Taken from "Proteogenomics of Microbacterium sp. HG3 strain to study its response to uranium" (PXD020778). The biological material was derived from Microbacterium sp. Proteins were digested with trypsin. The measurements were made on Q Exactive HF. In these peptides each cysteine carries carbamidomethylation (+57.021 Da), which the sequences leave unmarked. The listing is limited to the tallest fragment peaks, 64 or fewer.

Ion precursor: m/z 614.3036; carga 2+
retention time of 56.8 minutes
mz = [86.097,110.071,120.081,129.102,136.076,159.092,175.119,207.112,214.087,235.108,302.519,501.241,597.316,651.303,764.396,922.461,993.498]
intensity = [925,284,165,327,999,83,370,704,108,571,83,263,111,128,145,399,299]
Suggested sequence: AYASAIAEFER (0.99)
Chemical formula: C55H82N14O18
Calculated monoisotopic mass: 1226.5932 Da
Precursor mass error: -0.4 ppm
Explained intensity: 79%
Backbone bonds with an ion: 5 of 10
Observed mass: 1226.593 Da
Annotated peaks: immonium L/I (86.097), immonium F (120.081), immonium Y (136.076), y1+ (175.119), a2+ (207.112), b2+ (235.108), y5+ (651.303), y6+ (764.396), y8+ (922.461), y9+ (993.498)